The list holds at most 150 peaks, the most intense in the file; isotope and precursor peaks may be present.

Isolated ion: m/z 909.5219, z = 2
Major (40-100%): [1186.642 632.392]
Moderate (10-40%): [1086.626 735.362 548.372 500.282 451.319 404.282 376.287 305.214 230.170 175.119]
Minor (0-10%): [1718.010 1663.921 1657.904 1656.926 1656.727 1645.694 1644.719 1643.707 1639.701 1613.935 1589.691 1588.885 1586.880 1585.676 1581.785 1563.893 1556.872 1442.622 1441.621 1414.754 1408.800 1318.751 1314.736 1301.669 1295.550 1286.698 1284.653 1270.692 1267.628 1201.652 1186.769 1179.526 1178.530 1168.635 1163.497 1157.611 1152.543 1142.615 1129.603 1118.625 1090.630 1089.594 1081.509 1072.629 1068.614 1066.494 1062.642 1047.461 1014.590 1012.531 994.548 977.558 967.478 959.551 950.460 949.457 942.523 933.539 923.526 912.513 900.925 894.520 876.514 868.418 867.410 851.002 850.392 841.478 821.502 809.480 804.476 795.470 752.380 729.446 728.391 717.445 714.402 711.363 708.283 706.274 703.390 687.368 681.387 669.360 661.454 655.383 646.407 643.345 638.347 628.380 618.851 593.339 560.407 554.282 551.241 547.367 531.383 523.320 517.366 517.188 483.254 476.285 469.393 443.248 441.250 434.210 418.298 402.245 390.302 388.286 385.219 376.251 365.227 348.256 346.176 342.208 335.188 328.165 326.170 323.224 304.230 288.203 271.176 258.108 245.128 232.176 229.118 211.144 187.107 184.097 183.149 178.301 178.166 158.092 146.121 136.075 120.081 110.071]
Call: (tmtpro)-VLDPFTIK(succ)PLDR
Chance of being right: 0.90
PTMs: a TMTpro tag on the N-terminus and succinylation on K8 | Intensity explained: 47% | Bonds covered: 9 of 11 | Measured neutral mass: 1817.029 Da | Stretches of unproven order: P9-D11
Peak labels: 1186.642 (y9), 632.392 (b3), 175.119 (y1), 404.282 (b1), 305.214 (tag ion), 500.282 (y4), 376.287 (a1), 1414.754 (y11), 517.366 (b2), 483.254 (y4-NH3), 1301.669 (y10), 728.391 (y5), 385.219 (y3-H2O), 687.368 (int. PFTIK(succ)), 977.558 (b6), 346.176 (int. PFT), 120.081 (immonium F), 1072.629 (b7-H2O), 158.092 (y1-NH3), 326.170 (int. K(succ)P), 711.363 (y5-NH3), 876.514 (b5), 328.165 (int. PFT-H2O), 959.551 (b6-H2O), 841.478 (y6), 1284.653 (y10-NH3), 942.523 (y7), 1318.751 (b8), 1168.635 (y9-H2O), 443.248 (int. TIK(succ)), 229.118 (int. LD), 211.144 (int. PL), 554.282 (int. K(succ)PLD), 1089.594 (y8), 183.149 (int. PL-CO), 729.446 (b4), 245.128 (int. PF)

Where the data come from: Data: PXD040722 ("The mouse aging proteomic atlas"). Organism(s): Mus musculus. Experimental condition: strain: C57BL/6J; genotype: wild type; mixed in run: ages 6, 15, 24 and 30 months. Digestion of the proteins employed trypsin. Acquisition was done on Orbitrap Fusion Lumos.